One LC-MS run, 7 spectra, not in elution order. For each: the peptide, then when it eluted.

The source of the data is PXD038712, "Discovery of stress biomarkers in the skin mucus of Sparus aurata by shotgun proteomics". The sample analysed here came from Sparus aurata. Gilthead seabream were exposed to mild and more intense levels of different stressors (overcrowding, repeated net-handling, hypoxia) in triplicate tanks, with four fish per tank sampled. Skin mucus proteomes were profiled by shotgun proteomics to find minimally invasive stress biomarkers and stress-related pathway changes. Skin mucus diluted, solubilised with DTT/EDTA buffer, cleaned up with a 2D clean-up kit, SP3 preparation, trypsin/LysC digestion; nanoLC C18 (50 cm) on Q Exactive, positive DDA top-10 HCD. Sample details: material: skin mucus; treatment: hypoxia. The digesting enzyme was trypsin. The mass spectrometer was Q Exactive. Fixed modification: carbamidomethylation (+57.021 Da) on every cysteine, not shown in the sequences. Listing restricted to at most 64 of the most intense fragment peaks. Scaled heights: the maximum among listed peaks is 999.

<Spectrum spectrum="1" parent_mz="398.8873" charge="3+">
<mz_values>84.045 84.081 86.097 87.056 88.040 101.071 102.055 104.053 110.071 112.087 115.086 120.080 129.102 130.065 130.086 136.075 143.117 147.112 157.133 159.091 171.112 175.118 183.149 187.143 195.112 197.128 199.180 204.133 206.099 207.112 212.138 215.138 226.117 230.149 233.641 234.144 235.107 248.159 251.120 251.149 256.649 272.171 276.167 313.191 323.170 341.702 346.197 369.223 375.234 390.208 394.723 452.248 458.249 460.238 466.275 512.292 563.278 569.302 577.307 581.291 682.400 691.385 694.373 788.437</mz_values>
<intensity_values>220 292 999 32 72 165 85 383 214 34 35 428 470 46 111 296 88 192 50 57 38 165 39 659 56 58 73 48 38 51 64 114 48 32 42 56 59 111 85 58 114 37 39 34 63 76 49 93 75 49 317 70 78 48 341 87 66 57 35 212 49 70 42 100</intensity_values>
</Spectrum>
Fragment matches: 175.12 -> y1 +R | 272.17 -> y2 +P | 369.22 -> y3 +P | 466.28 -> y4 +P | 233.64 -> y4++ | 691.39 -> y6 +PQ | 346.20 -> y6++ | 788.44 -> y7 +P | 394.72 -> y7++ | 577.31 -> y5-NH3 | 251.12 -> a2 | 323.17 -> int. PPQ | 84.05 -> imm. Q-NH3 | 84.08 -> imm. K-NH3 | 101.07 -> imm. Q | 104.05 -> imm. M | 112.09 -> imm. R-NH3 | 120.08 -> imm. F
Candidates:
* MFKPPQPPPR [0.99]
Elution time: 35.0 minutes

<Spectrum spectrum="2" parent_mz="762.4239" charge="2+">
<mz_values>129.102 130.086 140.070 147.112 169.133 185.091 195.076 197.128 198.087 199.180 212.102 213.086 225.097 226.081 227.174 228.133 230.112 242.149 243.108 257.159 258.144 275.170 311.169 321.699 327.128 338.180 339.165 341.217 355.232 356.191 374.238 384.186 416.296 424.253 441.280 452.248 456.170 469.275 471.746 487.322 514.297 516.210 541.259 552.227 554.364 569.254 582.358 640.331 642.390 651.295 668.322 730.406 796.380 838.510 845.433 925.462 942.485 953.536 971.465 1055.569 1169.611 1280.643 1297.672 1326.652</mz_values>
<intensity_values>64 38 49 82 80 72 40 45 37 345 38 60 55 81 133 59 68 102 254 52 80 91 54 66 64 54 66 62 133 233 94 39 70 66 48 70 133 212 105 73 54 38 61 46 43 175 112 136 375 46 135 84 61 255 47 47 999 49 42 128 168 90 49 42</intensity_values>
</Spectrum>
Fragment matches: 147.11 -> y1 +K | 275.17 -> y2 +Q | 374.24 -> y3 +V | 487.32 -> y4 +L | 730.41 -> y6 +NE | 845.43 -> y7 +D | 942.49 -> y8 +P | 471.75 -> y8++ | 1055.57 -> y9 +L | 1169.61 -> y10 +N | 1297.67 -> y11 +Q | 227.17 -> b2 +II | 355.23 -> b3 +Q | 469.28 -> b4 +N | 582.36 -> b5 +L | 129.10 -> y1-H2O | 130.09 -> y1-NH3 | 257.16 -> y2-H2O | 258.14 -> y2-NH3 | 925.46 -> y8-NH3 | 1280.64 -> y11-NH3 | 640.33 -> y11-H2O++ | 452.25 -> b4-NH3 | 199.18 -> a2 | 441.28 -> a4 | 554.36 -> a5 | 185.09 -> int. PD-CO | 213.09 -> int. PD | 228.13 -> int. NL | 242.15 -> int. IQ | 243.11 -> int. QN | 327.13 -> int. PDN | 341.22 -> int. LVQ | 356.19 -> int. IQN | 456.17 -> int. PDNE | 569.25 -> int. PDNEL | 668.32 -> int. PDNELV
Candidates:
* IIQNLPDNELVQK [0.99]
Elution time: 73.0 minutes

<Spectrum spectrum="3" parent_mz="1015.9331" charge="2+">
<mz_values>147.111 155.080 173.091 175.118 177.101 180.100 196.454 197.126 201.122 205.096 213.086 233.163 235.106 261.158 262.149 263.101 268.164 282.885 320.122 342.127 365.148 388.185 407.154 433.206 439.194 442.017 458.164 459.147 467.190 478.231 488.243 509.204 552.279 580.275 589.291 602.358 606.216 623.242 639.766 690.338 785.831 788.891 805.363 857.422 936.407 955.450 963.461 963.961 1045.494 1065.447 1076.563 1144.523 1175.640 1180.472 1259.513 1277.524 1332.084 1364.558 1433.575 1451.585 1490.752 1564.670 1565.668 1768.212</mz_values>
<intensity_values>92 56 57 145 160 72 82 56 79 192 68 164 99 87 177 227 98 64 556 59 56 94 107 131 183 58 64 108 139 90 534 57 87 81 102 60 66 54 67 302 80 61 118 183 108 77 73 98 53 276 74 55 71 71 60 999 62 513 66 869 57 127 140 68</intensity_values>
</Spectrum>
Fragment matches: 175.12 -> y1 +R | 262.15 -> y2 +S | 488.24 -> y4 +PE | 589.29 -> y5 +T | 690.34 -> y6 +T | 805.36 -> y7 +D | 936.41 -> y8 +M | 1065.45 -> y9 +E | 1180.47 -> y10 +D | 1277.52 -> y11 +P | 1364.56 -> y12 +S | 1451.59 -> y13 +S | 1564.67 -> y14 +L | 205.10 -> b2 +GF | 320.12 -> b3 +D | 467.19 -> b4 +F | 580.28 -> b5 +L | 1259.51 -> y11-H2O | 1433.58 -> y13-H2O | 177.10 -> a2 | 439.19 -> a4 | 552.28 -> a5 | 201.12 -> int. LS | 213.09 -> int. PD | 233.16 -> int. FL-CO | 235.11 -> int. FD-CO | 261.16 -> int. FL | 263.10 -> int. FD | 342.13 -> int. PDE | 1565.67 -> y14 iso1
Candidates:
* GFDFLSSPDEMDTTPESR [0.99]
Elution time: 121.7 minutes

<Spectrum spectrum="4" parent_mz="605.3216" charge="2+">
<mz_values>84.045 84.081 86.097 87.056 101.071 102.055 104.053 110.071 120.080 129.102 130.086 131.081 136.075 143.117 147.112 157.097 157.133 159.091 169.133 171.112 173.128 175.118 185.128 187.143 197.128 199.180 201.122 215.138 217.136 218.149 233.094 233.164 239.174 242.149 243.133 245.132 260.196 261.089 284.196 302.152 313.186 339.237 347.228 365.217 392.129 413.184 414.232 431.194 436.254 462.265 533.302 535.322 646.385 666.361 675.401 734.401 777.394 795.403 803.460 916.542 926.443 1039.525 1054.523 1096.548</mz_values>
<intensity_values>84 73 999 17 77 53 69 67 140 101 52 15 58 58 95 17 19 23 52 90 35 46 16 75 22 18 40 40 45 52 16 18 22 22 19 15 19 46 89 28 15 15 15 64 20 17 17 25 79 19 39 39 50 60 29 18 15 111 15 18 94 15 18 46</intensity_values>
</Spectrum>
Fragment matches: 147.11 -> y1 +K | 218.15 -> y2 +A | 365.22 -> y3 +F | 436.25 -> y4 +A | 535.32 -> y5 +V | 666.36 -> y6 +M | 795.40 -> y7 +E | 926.44 -> y8 +M | 1039.53 -> y9 +L | 1096.55 -> y10 +G | 171.11 -> b2 +LG | 284.20 -> b3 +L | 129.10 -> y1-H2O | 130.09 -> y1-NH3 | 201.12 -> y2-NH3 | 777.39 -> y7-H2O | 143.12 -> a2 | 217.14 -> int. LM-CO | 233.09 -> int. ME-CO | 245.13 -> int. LM | 261.09 -> int. ME | 302.15 -> int. GLM | 392.13 -> int. MEM | 431.19 -> int. GLME | 84.05 -> imm. E-H2O | 84.08 -> imm. K-NH3 | 86.10 -> imm. L/I | 102.06 -> imm. E | 104.05 -> imm. M | 120.08 -> imm. F
Candidates:
* LGLMEMVAFAK [0.99]
Elution time: 141.8 minutes

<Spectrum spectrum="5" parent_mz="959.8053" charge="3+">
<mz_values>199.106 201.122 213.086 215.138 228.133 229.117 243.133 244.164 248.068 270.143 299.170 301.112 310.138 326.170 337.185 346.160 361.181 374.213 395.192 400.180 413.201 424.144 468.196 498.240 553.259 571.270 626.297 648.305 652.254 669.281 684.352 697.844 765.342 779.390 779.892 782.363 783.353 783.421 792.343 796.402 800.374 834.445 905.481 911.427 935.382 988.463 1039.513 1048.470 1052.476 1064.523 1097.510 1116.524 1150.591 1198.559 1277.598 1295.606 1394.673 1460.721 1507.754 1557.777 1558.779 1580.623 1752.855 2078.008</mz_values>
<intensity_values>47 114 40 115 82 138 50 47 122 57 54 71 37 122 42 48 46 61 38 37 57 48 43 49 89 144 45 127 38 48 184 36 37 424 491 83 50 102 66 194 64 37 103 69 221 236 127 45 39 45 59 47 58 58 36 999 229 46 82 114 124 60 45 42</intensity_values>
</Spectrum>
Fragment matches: 361.18 -> y3 +GER | 498.24 -> y4 +H | 626.30 -> y5 +Q | 796.40 -> y7 +GI | 911.43 -> y8 +D | 1097.51 -> y9 +W | 1198.56 -> y10 +T | 1295.61 -> y11 +P | 648.31 -> y11++ | 1394.67 -> y12 +V | 697.84 -> y12++ | 1507.75 -> y13 +I | 1752.86 -> y16 +SSA | 2078.01 -> y19 +PVE | 1039.51 -> y19++ | 229.12 -> b2 +VE | 400.18 -> b4 +NG | 800.37 -> b8 | 1277.60 -> y11-H2O | 669.28 -> b7-H2O | 782.36 -> b8-H2O | 783.35 -> b8-NH3 | 201.12 -> a2 | 199.11 -> int. PT | 215.14 -> int. TI | 299.17 -> int. GIQ | 301.11 -> int. ENG | 326.17 -> int. PVE | 413.20 -> int. PVES | 571.27 -> int. PVESSA
Candidates:
* VENGEGTIPVESSAIVPTWDGIQHGER [0.99]
Elution time: 113.8 minutes

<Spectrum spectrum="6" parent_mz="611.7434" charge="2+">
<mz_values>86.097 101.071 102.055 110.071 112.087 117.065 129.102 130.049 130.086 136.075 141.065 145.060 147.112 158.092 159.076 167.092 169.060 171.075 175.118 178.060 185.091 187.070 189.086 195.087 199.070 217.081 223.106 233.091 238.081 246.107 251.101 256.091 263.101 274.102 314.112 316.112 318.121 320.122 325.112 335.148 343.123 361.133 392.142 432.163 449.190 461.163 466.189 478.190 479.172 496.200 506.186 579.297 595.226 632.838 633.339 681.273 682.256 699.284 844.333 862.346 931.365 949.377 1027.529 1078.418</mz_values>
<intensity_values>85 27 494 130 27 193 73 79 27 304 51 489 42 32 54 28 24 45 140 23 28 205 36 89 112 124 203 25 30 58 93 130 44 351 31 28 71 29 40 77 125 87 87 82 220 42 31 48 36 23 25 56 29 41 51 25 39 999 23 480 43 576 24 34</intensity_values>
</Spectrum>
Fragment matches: 175.12 -> y1 +R | 335.15 -> y2 +C | 449.19 -> y3 +N | 699.28 -> y5 +SY | 862.35 -> y6 +Y | 949.38 -> y7 +S | 1078.42 -> y8 +E | 145.06 -> b2 +SG | 274.10 -> b3 +E | 361.13 -> b4 +S | 158.09 -> y1-NH3 | 318.12 -> y2-NH3 | 432.16 -> y3-NH3 | 595.23 -> y4-NH3 | 681.27 -> y5-H2O | 682.26 -> y5-NH3 | 844.33 -> y6-H2O | 931.37 -> y7-H2O | 466.19 -> y7-H2O++ | 256.09 -> b3-H2O | 343.12 -> b4-H2O | 506.19 -> b5-H2O | 117.07 -> a2 | 246.11 -> a3 | 159.08 -> int. GE-CO | 169.06 -> int. GE-H2O | 187.07 -> int. GE | 189.09 -> int. ES-CO | 199.07 -> int. ES-H2O | 217.08 -> int. ES | 223.11 -> int. SY-CO | 233.09 -> int. SY-H2O | 251.10 -> int. SY | 102.06 -> imm. E | 112.09 -> imm. R-NH3 | 136.08 -> imm. Y
Candidates:
* SGESYSYNCR [0.99]
Elution time: 23.4 minutes

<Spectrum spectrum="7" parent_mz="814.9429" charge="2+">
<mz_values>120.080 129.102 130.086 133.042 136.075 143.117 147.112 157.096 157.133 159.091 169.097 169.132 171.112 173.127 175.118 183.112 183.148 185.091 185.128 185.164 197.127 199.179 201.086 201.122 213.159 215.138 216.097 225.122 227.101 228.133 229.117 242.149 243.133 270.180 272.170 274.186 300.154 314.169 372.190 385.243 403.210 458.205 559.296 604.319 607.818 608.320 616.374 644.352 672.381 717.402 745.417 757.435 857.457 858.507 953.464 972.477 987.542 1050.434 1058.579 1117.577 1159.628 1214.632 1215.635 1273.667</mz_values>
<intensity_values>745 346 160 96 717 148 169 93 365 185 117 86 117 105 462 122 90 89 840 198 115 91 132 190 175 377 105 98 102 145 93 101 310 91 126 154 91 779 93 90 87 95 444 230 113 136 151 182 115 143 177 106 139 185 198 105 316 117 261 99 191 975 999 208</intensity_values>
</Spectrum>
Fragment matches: 175.12 -> y1 +R | 616.37 -> y5 | 745.42 -> y6 +E | 858.51 -> y7 +L | 987.54 -> y8 +E | 1058.58 -> y9 +A | 1159.63 -> y10 +T | 1273.67 -> y11 +N | 243.13 -> b2 +EL | 225.12 -> b2-H2O | 215.14 -> a2
Candidates:
* ELLNTAELELNTLR [0.99]
Elution time: 129.7 minutes